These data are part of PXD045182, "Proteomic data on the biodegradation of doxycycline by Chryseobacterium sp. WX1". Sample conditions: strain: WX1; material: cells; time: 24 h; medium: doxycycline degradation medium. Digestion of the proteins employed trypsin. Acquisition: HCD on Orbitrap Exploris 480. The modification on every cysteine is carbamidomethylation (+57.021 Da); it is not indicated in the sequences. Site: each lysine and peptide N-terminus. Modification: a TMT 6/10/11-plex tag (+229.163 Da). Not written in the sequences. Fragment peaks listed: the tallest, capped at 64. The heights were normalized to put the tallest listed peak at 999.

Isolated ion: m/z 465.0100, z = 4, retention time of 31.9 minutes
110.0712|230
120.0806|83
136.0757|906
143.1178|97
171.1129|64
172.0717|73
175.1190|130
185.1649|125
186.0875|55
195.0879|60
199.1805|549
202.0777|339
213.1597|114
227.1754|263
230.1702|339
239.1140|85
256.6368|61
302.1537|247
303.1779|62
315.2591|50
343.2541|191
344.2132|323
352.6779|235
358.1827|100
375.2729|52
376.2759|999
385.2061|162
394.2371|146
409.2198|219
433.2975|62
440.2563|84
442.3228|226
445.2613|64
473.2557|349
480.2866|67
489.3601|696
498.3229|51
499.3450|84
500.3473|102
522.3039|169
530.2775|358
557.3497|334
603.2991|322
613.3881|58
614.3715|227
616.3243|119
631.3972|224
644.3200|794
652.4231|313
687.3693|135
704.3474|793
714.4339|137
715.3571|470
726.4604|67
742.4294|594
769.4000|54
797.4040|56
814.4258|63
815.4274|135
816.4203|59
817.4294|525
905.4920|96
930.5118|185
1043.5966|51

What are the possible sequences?
#1 NEGNAVLLITHYQR, 99%

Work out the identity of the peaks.
immonium H 110.0712
immonium Y 136.0757
internal AV-CO 143.1178
internal AV 171.1129
internal GN 172.0717
y1 175.1190
internal VL-CO 185.1649
internal NA 186.0875
internal LL-CO 199.1805
internal VL 213.1597
internal LL 227.1754
tag ion 230.1702
internal TH 239.1140
y4(2+) 302.1537
y2 303.1779
b1 344.2132
y5(2+) 352.6779
y6(2+) 409.2198
a2 445.2613
b2 473.2557
y8(2+) 522.3039
b3 530.2775
y4 603.2991
a4 616.3243
b4 644.3200
y5 704.3474
b5 715.3571
b6-NH3 797.4040
b6 814.4258
y6 817.4294
y7 930.5118
y8 1043.5966

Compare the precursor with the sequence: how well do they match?
A theoretical m/z of 465.0100 puts the error at +0.1 ppm.